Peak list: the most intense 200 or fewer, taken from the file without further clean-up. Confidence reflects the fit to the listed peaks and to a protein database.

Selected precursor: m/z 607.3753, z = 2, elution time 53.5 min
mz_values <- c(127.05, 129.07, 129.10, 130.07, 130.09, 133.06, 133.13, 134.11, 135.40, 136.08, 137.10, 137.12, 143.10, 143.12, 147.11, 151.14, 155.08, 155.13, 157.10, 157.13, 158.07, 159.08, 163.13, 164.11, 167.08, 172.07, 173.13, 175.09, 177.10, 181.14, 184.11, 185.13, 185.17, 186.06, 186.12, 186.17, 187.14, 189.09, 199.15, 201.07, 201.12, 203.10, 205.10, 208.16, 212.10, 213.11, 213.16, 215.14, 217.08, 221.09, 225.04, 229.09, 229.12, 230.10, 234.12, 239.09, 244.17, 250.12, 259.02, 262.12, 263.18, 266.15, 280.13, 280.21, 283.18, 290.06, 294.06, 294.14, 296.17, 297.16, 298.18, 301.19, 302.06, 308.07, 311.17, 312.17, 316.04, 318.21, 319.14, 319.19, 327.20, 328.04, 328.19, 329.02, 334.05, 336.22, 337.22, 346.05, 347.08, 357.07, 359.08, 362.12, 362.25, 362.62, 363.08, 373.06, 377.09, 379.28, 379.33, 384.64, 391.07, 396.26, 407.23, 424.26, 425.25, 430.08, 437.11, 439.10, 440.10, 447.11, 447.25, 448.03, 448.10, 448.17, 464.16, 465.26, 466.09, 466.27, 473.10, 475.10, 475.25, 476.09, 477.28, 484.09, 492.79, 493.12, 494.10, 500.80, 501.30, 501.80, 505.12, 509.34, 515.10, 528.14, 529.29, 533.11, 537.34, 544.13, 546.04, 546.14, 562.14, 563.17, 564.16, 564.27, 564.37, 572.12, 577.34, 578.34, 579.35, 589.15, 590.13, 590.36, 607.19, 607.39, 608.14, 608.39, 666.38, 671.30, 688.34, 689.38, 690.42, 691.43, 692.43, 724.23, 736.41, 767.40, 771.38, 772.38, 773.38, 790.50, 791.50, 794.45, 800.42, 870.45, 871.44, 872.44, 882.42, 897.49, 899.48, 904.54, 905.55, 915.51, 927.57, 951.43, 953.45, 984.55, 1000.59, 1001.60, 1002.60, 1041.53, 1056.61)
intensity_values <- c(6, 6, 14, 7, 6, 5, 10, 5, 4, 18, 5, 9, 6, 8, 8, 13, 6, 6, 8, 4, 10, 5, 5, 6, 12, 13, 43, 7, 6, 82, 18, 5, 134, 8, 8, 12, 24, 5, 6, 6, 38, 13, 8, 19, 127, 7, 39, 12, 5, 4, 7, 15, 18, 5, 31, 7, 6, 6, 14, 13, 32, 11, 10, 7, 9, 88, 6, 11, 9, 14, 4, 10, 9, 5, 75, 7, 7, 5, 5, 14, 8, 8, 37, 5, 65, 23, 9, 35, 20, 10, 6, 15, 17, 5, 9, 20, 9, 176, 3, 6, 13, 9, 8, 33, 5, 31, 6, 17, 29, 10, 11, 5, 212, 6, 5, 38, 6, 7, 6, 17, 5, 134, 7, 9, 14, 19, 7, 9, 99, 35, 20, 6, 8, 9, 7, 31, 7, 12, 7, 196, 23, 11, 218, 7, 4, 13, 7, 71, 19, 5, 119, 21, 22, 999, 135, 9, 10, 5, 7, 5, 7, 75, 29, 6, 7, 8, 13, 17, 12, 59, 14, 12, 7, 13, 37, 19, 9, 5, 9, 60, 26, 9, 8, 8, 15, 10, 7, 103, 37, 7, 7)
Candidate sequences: {"IVPNVLLEQGK[+4.0251]": "firm"}
Precursor mass error: -1.6 ppm | Share of listed intensity explained: 21% | Bond coverage: 9 of 10 | Observed mass: 1212.736 Da | Order not fixed by the main ion series: I1-V2
Assigned peaks: 133.13 is y1-H2O, 134.11 is y1-NH3, 151.14 is y1, 185.17 is a2, 186.17 is a2 M+1, 208.16 is y2, 213.16 is b2, 311.17 is int(VPN), 312.17 is int(VPN) M+1, 318.21 is y3-H2O, 319.19 is y3-NH3, 327.20 is int(NVL), 336.22 is y3, 337.22 is y3 M+1, 396.26 is a4, 407.23 is b4-NH3, 424.26 is b4, 447.25 is y4-H2O, 465.26 is y4, 466.27 is y4 M+1, 492.79 is y9-NH3^2+, 501.30 is y9^2+, 501.80 is y9^2+ M+1, 537.34 is int(PNVLL), 578.34 is y5, 579.35 is y5 M+1, 666.38 is int(PNVLLE), 691.43 is y6, 692.43 is y6 M+1, 790.50 is y7, 791.50 is y7 M+1, 904.54 is y8, 1001.60 is y9, 1002.60 is y9 M+1

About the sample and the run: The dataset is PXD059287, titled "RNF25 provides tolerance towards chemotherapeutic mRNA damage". This one is from Homo sapiens. Sample details: strain: HAP1; material: cells; dose: 5 µM; time: 4 hours; extract: diGly (ubiquitin remnant) peptide enrichment. Proteins were subjected to digestion with trypsin. Spectra were recorded on Q Exactive Plus using HCD fragmentation.